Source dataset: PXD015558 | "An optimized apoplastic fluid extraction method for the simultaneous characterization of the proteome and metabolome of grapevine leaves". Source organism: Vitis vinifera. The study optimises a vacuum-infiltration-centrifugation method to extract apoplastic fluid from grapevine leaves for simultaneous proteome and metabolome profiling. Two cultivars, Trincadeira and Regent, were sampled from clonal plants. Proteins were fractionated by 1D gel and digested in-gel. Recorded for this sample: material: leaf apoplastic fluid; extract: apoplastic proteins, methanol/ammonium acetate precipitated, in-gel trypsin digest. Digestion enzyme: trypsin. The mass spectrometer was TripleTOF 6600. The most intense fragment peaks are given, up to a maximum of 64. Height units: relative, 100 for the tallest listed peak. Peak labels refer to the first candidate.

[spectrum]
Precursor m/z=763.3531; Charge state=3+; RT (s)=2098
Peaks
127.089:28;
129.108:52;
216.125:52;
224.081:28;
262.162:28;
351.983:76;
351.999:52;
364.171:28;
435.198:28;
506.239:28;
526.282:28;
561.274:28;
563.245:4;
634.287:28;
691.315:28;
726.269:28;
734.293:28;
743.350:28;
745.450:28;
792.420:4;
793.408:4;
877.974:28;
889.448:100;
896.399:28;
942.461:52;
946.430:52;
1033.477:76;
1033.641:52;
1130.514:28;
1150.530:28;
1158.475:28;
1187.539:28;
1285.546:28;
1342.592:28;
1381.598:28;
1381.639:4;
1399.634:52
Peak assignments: 364.171 -> y(3)+ +C[+57.0215]GK; 435.198 -> y(4)+ +A; 506.239 -> y(5)+ +A; 634.287 -> y(6)+ +Q; 691.315 -> y(7)+ +G; 889.448 -> y(9)+ +PT; 946.430 -> y(10)+ +G; 1033.477 -> y(11)+ +S; 1130.514 -> y(12)+ +P; 1187.539 -> y(13)+ +G; 216.125 -> b(2)+ +SK; 1158.475 -> b(10)+; 1342.592 -> b(12)+ +PS; 1399.634 -> b(13)+ +G; 1381.598 -> b(13)-H2O+
Assignment: SKYGWTAFC[+57.0215]GPSGPTGQAAC[+57.0215]GK
Chance of being right: 90%
Mods: carbamidomethylation on C9 and carbamidomethylation on C20 | Monoisotopic mass: 2287.0150 Da | Error: +9.8 ppm | Observed mass: 2287.037 Da